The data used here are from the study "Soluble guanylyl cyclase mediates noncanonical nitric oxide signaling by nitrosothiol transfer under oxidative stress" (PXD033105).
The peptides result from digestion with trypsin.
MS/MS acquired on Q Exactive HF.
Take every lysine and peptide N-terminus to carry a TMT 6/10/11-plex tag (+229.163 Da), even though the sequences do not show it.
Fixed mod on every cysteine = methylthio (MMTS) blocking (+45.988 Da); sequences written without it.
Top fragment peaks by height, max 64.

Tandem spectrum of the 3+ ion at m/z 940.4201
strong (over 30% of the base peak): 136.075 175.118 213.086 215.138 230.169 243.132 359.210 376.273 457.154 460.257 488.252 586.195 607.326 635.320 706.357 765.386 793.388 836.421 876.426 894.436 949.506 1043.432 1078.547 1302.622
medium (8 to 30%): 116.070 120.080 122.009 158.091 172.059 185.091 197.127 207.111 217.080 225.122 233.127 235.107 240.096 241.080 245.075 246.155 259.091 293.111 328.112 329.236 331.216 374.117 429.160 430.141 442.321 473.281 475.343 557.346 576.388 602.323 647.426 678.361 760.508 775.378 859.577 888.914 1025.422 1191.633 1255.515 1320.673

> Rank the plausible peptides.
1) EEFASTCPDDEEIELAYEQVAR | secure, 99%

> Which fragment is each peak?
  488.252 b2
  1078.547 y9
  1043.432 b7
  635.320 b3
  836.421 y7
  765.386 y6
  230.169 tag ion
  706.357 b4
  949.506 y8
  136.075 imm. Y
  894.436 b6
  359.210 b1
  793.388 b5
  175.118 y1
  876.426 b6-H2O
  215.138 int. EI-CO
  457.154 int. PDDE
  213.086 int. PD
  586.195 int. PDDEE
  460.257 a2
  607.326 a3
  243.132 int. EI
  602.323 y5
  331.216 a1
  473.281 y4
  259.091 int. EE
  1191.633 y10
  328.112 int. PDD
  775.378 b5-H2O
  1320.673 y11
  1025.422 b7-H2O
  120.080 imm. F
  246.155 y2
  185.091 int. PD-CO
  207.111 int. AY-CO
  1255.515 b9
  374.117 int. DEE
  245.075 int. DE
  888.914 y15++
  241.080 int. EE-H2O
  158.091 y1-NH3
  678.361 a4
  217.080 int. DE-CO
  293.111 int. YE
  225.122 int. EI-H2O
  235.107 int. AY

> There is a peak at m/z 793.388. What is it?
The ion b5 gives the peak at m/z 793.388; it corresponds to the first 5 residues (EEFAS), charge 1+.

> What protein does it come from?
Chloride intracellular channel protein 1 (Clic1, Q9Z1Q5, Mus musculus), residues 217 to 238; it is shared, with other genes numbering 1.

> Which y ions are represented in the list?
y1, y2, y4, y5, y6, y7, y8, y9, y10, y11 and y15.

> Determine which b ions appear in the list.
b1, b2, b3, b4, b5, b6, b7 and b9.